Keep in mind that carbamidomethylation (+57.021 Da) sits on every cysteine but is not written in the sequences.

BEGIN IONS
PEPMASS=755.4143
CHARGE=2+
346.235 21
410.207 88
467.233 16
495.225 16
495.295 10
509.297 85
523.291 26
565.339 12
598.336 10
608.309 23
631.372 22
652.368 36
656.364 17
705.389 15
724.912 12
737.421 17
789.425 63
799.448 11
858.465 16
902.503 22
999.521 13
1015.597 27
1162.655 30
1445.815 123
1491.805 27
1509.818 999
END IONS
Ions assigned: 1509.82 = precursor+ | 789.43 = y7+ | 652.37 = y6+ | 1162.66 = y10+ | 1015.60 = y9+ | 608.31 = b5+ | 631.37 = y11++ | 902.50 = y8+ | 858.47 = b7+ | 495.23 = b4+ | 467.23 = a4+ | 565.34 = y5+
Likeliest peptide: TM(ox)VFIIHSFLSAK (confident, 99%)
Modifications: oxidation on M2; Formula: C71H112N16O18S; Calculated mass: 1508.8061 Da; Precursor mass error: +5.2 ppm; Share of listed intensity explained: 73%; Bond coverage: 7 of 12; Protein match: Alpha-1-syntrophin (Snta1, Q61234); Position in protein: 483-495; Protein's organism: Mus musculus

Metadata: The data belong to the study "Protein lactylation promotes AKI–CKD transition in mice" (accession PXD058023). This one is from Mus musculus. Conditions of this sample: material: kidney. Enzyme used for proteolysis: trypsin. The data come from timsTOF Pro. Note that fragments of known charge are reported as if singly charged.